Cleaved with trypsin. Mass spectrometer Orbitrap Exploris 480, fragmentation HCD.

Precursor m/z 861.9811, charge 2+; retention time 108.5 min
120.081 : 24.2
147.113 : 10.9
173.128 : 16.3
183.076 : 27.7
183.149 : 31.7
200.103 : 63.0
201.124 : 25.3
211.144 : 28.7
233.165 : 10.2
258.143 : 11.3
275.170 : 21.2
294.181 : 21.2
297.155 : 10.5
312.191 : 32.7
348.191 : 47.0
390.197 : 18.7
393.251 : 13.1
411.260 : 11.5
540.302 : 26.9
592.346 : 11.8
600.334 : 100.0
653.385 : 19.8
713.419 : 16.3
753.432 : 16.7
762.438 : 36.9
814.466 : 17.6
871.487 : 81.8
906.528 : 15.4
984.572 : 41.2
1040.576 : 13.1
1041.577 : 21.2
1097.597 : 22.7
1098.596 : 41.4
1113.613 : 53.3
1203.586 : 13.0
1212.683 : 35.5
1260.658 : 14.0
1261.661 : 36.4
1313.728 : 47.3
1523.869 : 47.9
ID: AQPLTVELGTLPIDQK (high)
Molecular formula: C77H131N19O25 | Matched intensity: 73% | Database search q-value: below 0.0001 | Observed mass: 1721.948 Da
Marked peaks:
120.081 : 24.2 = ?
147.113 : 10.9 = y1
173.128 : 16.3 = ?
183.076 : 27.7 = b2-NH3
183.149 : 31.7 = int PL-CO
200.103 : 63.0 = b2
201.124 : 25.3 = ?
211.144 : 28.7 = int PL
233.165 : 10.2 = ?
258.143 : 11.3 = y2-NH3
275.170 : 21.2 = y2
294.181 : 21.2 = int PLT-H2O
297.155 : 10.5 = b3
312.191 : 32.7 = int PLT
348.191 : 47.0 = ?
390.197 : 18.7 = y3
393.251 : 13.1 = ?
411.260 : 11.5 = int PLTV
540.302 : 26.9 = int PLTVE
592.346 : 11.8 = b6-H2O
600.334 : 100.0 = y5
653.385 : 19.8 = int PLTVEL
713.419 : 16.3 = y6
753.432 : 16.7 = y14-H2O++
762.438 : 36.9 = y14++
814.466 : 17.6 = y7
871.487 : 81.8 = y8
906.528 : 15.4 = ?
984.572 : 41.2 = y9
1040.576 : 13.1 = ?
1041.577 : 21.2 = ?
1097.597 : 22.7 = ?
1098.596 : 41.4 = ?
1113.613 : 53.3 = y10
1203.586 : 13.0 = ?
1212.683 : 35.5 = y11
1260.658 : 14.0 = ?
1261.661 : 36.4 = ?
1313.728 : 47.3 = y12
1523.869 : 47.9 = y14
Likely co-fragmented peptide: SIFIYGPINQELAQK/2 at m/z 860.97, with 201.124 = b2, 348.191 = b3, 1040.576 = y9, 1097.597 = y10, 1260.658 = y11